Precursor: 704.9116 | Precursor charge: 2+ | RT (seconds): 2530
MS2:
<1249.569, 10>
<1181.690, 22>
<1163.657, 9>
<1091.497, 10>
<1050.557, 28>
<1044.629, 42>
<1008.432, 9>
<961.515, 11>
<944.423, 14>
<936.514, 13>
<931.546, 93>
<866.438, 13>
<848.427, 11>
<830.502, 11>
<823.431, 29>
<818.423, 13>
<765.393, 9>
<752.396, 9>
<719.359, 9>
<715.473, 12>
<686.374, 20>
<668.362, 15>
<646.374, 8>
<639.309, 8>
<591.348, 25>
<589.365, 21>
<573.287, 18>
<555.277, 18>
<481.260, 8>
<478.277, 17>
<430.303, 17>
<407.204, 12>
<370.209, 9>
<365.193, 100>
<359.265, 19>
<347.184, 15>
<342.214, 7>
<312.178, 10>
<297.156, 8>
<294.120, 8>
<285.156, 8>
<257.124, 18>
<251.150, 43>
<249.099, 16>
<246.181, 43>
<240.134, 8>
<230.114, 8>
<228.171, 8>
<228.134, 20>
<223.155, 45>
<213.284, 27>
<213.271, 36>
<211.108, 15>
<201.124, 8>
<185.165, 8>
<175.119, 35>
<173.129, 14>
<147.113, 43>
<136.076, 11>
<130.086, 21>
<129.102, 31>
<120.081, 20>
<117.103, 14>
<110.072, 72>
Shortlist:
1. VQHITDATLAIVK (very strong)
Mods: none | Molecular formula: C63H109N17O19 | Calculated mass: 1407.8086 Da | Share of listed intensity explained: 61% | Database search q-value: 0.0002 | Residues whose order the peaks leave open: V1-Q2
Fragment annotation:
110.07  H immonium
129.10  y1-18
130.09  y1-17
147.11  y1
211.11  b2-17
223.16  HI-28 internal
228.13  b2
228.17  y2-18
246.18  y2
251.15  HI internal
347.18  b3-18
359.27  y3
365.19  b3
430.30  y4
478.28  b4
481.26  b9-18^2+
591.35  y11^2+
646.37  y12-18^2+
715.47  y7
765.39  b7
830.50  y8
848.43  b8-18
866.44  b8
931.55  y9
961.52  b9-18
1044.63  y10
1050.56  b10
1181.69  y11

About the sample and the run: Conditions of this sample: material: SDS-PAGE gel band of immunoprecipitate; treatment: immunoprecipitation with monoclonal antibody; extract: antibody pull-down, in-gel digest. Enzyme used for proteolysis: trypsin. Peptides were fragmented with HCD.